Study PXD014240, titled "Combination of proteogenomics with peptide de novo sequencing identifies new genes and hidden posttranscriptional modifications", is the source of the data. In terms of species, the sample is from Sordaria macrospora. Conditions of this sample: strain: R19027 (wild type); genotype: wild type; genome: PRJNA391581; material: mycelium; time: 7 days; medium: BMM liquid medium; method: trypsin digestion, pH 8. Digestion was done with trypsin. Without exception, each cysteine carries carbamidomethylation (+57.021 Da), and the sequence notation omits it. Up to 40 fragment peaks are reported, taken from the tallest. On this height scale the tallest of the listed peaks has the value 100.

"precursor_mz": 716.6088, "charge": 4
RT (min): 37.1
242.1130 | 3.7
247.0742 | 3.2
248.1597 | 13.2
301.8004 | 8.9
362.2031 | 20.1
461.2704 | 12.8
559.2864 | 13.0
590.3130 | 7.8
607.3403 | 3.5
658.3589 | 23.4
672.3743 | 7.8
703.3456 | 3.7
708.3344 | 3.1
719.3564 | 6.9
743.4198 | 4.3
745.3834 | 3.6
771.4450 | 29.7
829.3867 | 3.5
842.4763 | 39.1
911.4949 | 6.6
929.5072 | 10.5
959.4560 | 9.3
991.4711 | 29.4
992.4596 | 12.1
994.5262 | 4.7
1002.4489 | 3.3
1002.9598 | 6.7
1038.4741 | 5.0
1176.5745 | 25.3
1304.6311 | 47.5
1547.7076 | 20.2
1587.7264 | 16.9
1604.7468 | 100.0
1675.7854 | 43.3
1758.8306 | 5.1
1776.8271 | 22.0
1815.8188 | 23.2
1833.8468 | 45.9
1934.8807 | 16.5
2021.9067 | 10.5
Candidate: VALKDMLASTGTAGNEGAGKGSQEEVNTK - 0.99
PTMs: none | Molecular formula: C117H199N35O46S | Monoisotopic mass: 2862.4029 Da | Matched intensity: 89% | From protein: Uncharacterized protein (SMACR_06294, A0A8S9A3K9) | Residues: 128-156 | Precursor neutral mass: 2862.406 Da
Marked peaks: 248.16 y2 +TK | 362.20 y3 +N | 461.27 y4 +V | 590.31 y5 +E | 719.36 y6 +E | 991.47 y9 +GSQ | 1176.57 y11 +GK | 1304.63 y13 +GA | 1547.71 y15 +NE | 1604.75 y16 +G | 1675.79 y17 +A | 1776.83 y18 +T | 1833.85 y19 +G | 1934.88 y20 +T | 2021.91 y21 +S | 658.36 b6 | 771.45 b7 +L | 842.48 b8 +A | 929.51 b9 +S | 708.33 y14-18^2 | 1587.73 y16-17 | 829.39 y17-18^2 | 1758.83 y18-18 | 1815.82 y19-18 | 1002.45 y21-18^2 | 1002.96 y21-17^2 | 1038.47 y22-17^2 | 911.49 b9-18 | 247.07 internal DM